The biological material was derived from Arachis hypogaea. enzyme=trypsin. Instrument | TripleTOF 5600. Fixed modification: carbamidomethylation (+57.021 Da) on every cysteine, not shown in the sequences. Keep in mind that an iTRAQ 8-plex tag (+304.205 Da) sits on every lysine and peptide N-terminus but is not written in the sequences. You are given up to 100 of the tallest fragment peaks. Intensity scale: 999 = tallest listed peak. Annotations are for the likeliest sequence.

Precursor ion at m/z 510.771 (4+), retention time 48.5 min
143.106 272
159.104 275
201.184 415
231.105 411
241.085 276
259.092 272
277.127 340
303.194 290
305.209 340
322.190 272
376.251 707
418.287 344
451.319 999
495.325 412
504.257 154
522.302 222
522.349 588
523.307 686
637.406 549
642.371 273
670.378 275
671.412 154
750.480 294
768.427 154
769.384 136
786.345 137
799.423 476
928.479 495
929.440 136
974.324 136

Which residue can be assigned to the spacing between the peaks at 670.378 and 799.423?
Here the gap is 129.045, a match for glutamate (E) with its residue mass of 129.043.

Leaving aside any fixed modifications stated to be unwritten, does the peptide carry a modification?
No, there is none to report.

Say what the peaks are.
451.319 y1 +K | 522.349 y2 +A | 750.480 y4 +LD | 376.251 b1 +A | 670.378 b3 +FF | 799.423 b4 +E | 928.479 b5 +E | 495.325 a2 | 241.085 int. EE-H2O | 259.092 int. EE

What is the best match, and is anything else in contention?
  AFFEEFSQLDAK, confident

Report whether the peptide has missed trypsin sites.
No site was missed.

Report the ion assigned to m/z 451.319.
The peak at m/z 451.319 comes from y1, that is, the last residue (K), charge 1+.

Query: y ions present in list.
y1, y2 and y4.

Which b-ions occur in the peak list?
b1, b3, b4 and b5.